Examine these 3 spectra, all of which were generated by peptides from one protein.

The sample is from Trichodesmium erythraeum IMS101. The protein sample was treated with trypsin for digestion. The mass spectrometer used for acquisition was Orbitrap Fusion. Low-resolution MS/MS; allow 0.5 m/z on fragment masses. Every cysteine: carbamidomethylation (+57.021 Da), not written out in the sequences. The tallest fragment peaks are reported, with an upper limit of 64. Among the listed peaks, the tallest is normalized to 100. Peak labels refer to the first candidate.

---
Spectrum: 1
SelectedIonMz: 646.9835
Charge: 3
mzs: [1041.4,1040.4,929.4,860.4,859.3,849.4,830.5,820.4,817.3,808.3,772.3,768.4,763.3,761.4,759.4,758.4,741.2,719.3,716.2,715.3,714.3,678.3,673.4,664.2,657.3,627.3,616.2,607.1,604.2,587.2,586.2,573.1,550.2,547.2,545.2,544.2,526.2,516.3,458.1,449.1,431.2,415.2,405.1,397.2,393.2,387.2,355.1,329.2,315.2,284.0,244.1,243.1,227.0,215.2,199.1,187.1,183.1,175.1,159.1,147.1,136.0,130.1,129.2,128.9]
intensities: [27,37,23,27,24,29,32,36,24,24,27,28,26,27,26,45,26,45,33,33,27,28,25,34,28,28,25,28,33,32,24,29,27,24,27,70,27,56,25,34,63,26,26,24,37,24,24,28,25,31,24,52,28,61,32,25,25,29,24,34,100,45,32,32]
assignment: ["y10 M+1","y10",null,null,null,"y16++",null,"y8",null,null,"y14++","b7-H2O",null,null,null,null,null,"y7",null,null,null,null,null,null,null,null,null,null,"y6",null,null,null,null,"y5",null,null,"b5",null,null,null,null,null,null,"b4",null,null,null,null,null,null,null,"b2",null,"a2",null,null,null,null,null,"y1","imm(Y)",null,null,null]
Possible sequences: {"LEPGEM(ox)LIGYTDGVTEAK": "99%"}

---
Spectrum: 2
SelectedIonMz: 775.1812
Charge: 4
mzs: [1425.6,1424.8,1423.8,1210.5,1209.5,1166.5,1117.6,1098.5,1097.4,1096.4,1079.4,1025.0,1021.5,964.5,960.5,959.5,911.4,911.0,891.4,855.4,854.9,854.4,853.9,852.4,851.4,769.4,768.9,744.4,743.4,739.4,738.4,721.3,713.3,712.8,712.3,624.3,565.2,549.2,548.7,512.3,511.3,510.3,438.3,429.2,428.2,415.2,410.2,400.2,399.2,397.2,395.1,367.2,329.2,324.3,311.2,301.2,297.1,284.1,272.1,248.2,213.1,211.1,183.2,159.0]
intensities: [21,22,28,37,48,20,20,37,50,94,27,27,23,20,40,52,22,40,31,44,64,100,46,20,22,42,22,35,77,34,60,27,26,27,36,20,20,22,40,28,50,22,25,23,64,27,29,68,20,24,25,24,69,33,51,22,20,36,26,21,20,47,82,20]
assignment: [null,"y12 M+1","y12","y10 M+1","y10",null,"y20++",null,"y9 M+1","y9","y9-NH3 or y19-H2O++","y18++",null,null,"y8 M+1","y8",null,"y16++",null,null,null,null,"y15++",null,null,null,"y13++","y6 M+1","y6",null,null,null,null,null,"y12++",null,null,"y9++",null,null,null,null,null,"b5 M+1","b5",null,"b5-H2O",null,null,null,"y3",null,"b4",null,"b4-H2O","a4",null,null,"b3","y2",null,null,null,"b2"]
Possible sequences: {"SALGVPIINGQDLLGIITLLHSEPNHFTK": "99%"}

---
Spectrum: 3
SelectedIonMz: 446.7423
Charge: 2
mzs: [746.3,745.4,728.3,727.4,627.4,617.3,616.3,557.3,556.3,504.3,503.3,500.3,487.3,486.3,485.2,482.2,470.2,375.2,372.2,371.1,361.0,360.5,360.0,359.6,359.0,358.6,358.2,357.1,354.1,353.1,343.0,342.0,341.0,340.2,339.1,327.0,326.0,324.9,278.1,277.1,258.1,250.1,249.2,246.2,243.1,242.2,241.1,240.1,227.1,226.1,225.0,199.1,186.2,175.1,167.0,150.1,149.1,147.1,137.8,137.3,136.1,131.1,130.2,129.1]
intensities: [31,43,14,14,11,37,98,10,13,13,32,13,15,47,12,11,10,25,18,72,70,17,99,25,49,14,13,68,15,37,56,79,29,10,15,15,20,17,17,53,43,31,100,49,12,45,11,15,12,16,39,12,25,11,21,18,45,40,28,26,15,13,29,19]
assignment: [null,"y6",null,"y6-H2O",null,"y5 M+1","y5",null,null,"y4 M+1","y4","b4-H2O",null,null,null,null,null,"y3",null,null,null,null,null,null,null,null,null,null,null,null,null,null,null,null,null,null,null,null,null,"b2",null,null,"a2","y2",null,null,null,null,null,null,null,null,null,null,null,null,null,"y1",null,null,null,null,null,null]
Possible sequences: {"FEIQEVK": "99%"}

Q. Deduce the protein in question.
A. Serine phosphatase (Tery_5014, Q10UZ8).

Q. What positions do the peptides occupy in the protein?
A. SALGVPIINGQDLLGIITLLHSEPNHFTK (144-172), FEIQEVK (380-386), LEPGEMLIGYTDGVTEAK (387-404).

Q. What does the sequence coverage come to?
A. Coverage 12% (54/459 residues).